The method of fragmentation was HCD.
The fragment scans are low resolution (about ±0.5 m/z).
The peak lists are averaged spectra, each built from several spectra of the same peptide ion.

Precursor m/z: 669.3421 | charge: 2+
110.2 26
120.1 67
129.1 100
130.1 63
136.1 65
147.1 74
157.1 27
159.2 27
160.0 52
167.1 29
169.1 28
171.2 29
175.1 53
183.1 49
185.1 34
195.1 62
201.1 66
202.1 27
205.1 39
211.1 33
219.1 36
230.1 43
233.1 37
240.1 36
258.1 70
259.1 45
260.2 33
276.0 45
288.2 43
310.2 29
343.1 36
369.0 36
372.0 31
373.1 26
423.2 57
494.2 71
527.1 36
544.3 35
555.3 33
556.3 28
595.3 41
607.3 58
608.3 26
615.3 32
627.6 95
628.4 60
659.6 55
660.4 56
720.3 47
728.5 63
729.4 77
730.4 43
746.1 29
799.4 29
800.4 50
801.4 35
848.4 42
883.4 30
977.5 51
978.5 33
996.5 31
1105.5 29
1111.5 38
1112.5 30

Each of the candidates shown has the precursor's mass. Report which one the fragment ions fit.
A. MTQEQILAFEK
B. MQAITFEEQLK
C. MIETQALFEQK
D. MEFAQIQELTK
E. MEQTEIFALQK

A, MTQEQILAFEK. The counts of b and y ions that match are 10 for A, 2 for B, 1 for C, 6 for D and 2 for E.

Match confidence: 0.99
Fragment annotation:
120.1,F immonium
129.1,y1-H2O
147.1,y1
205.1,a2
233.1,b2
276.0,y2
343.1,b3-H2O
423.2,y3
494.2,y4
607.3,y5
608.3,y5 isotope
660.4,p-H2O++
720.3,y6
848.4,y7
977.5,y8
978.5,y8 isotope
1105.5,y9